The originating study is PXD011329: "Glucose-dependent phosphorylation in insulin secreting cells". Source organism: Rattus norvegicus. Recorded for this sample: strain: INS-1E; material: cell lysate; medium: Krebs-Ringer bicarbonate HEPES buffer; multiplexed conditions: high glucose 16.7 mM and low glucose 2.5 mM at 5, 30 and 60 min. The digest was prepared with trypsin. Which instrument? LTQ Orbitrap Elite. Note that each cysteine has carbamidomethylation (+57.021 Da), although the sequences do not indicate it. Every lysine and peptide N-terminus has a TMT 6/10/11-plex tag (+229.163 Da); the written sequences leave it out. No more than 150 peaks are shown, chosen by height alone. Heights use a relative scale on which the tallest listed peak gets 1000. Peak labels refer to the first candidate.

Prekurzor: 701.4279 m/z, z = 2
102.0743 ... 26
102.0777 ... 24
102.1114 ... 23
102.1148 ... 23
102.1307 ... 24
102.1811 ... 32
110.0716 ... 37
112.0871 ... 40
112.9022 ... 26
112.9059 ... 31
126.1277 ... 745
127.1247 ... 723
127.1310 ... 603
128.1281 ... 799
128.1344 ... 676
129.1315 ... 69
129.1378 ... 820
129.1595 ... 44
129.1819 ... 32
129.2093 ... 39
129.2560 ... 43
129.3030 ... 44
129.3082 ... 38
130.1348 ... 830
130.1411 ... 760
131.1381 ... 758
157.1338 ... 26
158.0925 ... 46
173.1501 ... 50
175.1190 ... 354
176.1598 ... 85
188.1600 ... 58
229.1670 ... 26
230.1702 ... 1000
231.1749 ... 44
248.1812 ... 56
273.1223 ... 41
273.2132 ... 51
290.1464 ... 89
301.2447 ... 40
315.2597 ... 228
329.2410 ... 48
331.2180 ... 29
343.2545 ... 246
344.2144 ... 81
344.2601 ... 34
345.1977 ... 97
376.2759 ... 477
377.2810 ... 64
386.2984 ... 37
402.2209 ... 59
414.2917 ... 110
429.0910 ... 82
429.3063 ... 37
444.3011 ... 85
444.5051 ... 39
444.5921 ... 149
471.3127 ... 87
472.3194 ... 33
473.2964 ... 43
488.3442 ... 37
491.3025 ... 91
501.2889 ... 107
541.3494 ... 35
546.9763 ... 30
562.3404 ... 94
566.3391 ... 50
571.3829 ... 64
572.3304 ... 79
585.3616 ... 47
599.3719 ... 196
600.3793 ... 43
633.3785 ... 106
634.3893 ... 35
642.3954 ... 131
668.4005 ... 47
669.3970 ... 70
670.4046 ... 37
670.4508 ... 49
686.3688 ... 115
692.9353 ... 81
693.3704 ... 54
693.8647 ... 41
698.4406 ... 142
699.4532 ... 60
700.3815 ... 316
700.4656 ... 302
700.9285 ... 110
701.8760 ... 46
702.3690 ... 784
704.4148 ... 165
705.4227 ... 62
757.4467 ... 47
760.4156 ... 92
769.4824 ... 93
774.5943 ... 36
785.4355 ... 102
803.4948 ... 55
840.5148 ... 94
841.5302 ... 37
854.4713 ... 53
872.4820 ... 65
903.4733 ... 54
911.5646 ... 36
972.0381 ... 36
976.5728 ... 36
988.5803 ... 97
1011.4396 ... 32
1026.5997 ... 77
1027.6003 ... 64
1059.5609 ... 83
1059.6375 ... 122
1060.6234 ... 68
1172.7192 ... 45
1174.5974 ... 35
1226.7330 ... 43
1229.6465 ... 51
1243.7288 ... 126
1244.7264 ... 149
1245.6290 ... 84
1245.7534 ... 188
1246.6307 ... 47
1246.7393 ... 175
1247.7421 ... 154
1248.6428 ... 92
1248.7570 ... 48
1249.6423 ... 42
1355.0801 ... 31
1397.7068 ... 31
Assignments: reporter ion (126.1277), reporter ion (127.1247), reporter ion (127.1310), reporter ion (128.1281), reporter ion (128.1344), reporter ion (129.1315), reporter ion (129.1378), reporter ion (130.1348), reporter ion (130.1411), reporter ion (131.1381), cleaved tag (230.1702), cleaved tag isotope (231.1749), a1 (315.2597), b1 (343.2545), b1 isotope (344.2601), y1 (376.2759), y1 isotope (377.2810), a2 (386.2984), b2 (414.2917), b3 (471.3127), b3 isotope (472.3194), y2-H2O (473.2964), y2 (491.3025), y3 (562.3404), b4 (599.3719), b4 isotope (600.3793), y4 (633.3785), b5 (698.4406), y5 (704.4148), y5 isotope (705.4227), b6 (769.4824), b7 (840.5148)
Peptide: IAGQVAAAN[Deamidated]K - secure
Mods: deamidation on N9; Formula: C56[13C]8H110N14[15N]2O18; Calculated monoisotopic mass: 1400.8393 Da; Intensity explained: 58%; Backbone bonds with an ion: 9 of 9; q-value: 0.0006; Measured neutral mass: 1400.841 Da